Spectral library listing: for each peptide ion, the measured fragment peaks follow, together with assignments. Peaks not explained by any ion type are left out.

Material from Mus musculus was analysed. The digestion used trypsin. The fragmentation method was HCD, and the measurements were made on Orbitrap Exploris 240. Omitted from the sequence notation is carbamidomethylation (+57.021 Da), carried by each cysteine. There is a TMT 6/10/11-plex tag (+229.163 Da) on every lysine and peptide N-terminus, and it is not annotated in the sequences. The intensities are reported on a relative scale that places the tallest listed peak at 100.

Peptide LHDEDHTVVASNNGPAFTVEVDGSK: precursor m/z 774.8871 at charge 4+
110.070 42 immonium H
120.079 43 immonium F
169.095 11 int PA
201.120 17 int TV
229.115 9 int VE
230.166 49 tag ion
376.270 36 y_1
463.300 20 y_2
488.731 25 b_6++
520.321 62 y_3
530.249 27 b_7-H2O++
539.254 41 b_7++
573.605 10 b_14+++
579.781 35 b_8-H2O++
588.787 34 b_8++
595.330 13 b_3
629.317 9 b_9-H2O++
635.346 100 y_4
638.319 50 b_9++
673.838 18 b_10++
708.347 12 b_11-H2O++
717.354 10 b_11++
734.413 34 y_5
765.370 12 b_12-H2O++
831.398 11 b_13++
839.392 20 b_5
850.901 13 b_14-H2O++
859.904 47 b_14++
863.454 29 y_6
1077.499 11 b_7
1176.565 11 b_8
1275.630 12 b_9
P(correct): 0.99